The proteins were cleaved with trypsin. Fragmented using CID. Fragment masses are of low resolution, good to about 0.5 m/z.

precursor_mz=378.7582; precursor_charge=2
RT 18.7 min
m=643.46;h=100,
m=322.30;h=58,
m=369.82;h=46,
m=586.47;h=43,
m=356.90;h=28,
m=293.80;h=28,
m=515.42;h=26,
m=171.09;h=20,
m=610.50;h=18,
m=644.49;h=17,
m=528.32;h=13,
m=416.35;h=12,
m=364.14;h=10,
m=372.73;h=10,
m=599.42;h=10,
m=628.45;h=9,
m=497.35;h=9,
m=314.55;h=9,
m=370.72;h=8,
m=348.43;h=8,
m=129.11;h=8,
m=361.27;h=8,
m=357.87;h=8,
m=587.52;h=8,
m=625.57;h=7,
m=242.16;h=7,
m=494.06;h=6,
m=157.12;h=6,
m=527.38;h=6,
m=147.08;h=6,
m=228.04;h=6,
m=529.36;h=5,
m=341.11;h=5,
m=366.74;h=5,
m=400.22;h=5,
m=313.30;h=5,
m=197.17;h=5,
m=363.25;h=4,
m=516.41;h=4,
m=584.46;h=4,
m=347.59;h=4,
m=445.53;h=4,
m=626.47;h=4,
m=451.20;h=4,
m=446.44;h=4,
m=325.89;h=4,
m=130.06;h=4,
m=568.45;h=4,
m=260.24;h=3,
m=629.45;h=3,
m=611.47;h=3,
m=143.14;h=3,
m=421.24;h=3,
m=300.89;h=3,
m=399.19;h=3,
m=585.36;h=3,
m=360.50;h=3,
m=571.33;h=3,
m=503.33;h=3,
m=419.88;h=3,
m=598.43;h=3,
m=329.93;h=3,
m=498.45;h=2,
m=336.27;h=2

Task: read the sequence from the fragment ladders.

The 2+ precursor at m/z 378.7582 corresponds to a neutral mass of 755.502 Da.

Stepping through the y ions from the C-terminus, beginning from water plus a proton (19.018):
y1 147.08: +128.06 = K/Q
y2 260.24: +113.16 = L/I
y3 416.35: +156.11 = R
y4 515.42: +99.07 = V
y5 586.47: +71.05 = A
y6 643.46: +56.99 = G
Difference between MH+ and the last y ion: 113.05 = L/I

b series, read from the N-terminus, starting from a proton (1.007):
b2 171.09: +170.08 = a gap, perhaps A + V, or G + L/I
b3 242.16: +71.07 = A
b5 497.35: +255.19 = a gap, perhaps R + V
b6 610.50: +113.15 = L/I
End of the b ladder to MH+ - H2O: 128.00 = K/Q

Record: peptide IGAVRLK, matched; mass 755.502 Da, calculated. The mass differences alone cannot distinguish L from I or K from Q.

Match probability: 99%
Fragment annotation:
y1-H2O 129.11
a2 143.14
y1 147.08
b2 171.09
b3 242.16
y2 260.24
y5(2+) 293.80
y6(2+) 322.30
prec-H2O(2+) 369.82
y3 416.35
b5 497.35
y4 515.42
y4 isotope 516.41
y5 586.47
y5 isotope 587.52
b6 610.50
b6 isotope 611.47
y6 643.46
y6 isotope 644.49